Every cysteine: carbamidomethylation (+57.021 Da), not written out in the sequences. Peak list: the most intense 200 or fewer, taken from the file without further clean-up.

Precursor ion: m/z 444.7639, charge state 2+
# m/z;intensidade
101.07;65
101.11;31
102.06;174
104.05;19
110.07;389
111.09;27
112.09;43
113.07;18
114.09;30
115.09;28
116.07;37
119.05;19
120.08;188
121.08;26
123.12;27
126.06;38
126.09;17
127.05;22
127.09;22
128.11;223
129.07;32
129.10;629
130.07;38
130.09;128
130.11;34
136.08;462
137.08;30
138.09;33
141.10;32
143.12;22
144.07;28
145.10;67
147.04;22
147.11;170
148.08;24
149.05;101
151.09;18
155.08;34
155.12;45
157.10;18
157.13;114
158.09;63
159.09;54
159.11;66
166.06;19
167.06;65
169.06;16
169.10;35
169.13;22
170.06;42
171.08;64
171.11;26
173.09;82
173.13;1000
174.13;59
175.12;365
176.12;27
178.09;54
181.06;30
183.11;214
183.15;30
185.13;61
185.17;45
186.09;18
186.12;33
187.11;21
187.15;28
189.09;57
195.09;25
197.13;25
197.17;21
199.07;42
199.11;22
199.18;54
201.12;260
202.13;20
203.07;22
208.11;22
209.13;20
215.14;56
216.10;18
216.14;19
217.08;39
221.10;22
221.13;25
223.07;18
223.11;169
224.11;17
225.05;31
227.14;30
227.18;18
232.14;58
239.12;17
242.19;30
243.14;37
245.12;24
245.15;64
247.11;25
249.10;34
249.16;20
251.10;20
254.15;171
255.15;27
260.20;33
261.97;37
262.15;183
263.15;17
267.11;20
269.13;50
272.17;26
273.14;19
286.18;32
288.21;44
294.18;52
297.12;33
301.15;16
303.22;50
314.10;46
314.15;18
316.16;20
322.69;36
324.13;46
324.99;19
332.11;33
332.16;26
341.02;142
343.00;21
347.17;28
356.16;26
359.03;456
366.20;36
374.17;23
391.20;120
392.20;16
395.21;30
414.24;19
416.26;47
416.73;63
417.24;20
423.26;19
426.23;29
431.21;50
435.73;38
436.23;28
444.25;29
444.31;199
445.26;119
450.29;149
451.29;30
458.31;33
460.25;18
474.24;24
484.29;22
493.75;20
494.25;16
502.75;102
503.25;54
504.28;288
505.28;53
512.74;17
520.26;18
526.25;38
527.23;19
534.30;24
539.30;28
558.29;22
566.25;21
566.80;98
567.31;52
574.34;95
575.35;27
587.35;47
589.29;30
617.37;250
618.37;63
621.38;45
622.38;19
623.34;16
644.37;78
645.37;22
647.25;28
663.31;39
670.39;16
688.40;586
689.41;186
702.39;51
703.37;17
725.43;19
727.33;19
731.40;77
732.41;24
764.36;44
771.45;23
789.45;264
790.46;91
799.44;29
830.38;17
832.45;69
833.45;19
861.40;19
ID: VTALIESR 99%
Mods: none | Elemental formula: C38H69N11O13 | Calculated monoisotopic mass: 887.5076 Da | Explained intensity: 34% | Bond coverage: 7 of 7 | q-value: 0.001
Explained peaks:
102.06 immonium E
112.09 immonium R-17
158.09 y1-17
173.13 a2
174.13 a2 iso1
175.12 y1
176.12 y1 iso1
183.11 b2-18
201.12 b2
202.13 b2 iso1
254.15 b3-18
262.15 y2
263.15 y2 iso1
272.17 b3
286.18 int TAL
374.17 y3-17
391.20 y3
392.20 y3 iso1
504.28 y4
505.28 y4 iso1
617.37 y5
618.37 y5 iso1
670.39 y6-18
688.40 y6
689.41 y6 iso1
771.45 y7-18
789.45 y7
790.46 y7 iso1
Further peaks fit a co-eluting peptide: SLESDLKGDTSGHFKR [z=4] - y2 303.22, y3 450.29, y4 587.35, y5 644.37, y6 731.40, y7 832.45

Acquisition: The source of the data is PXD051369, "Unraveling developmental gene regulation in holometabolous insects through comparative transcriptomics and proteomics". Biological source: Bombyx mori. The sample: material: whole animal; time: egg, freshly laid (white); stage: egg. Enzymatic digestion was performed using trypsin. Run on Orbitrap Exploris 480, fragmented with HCD.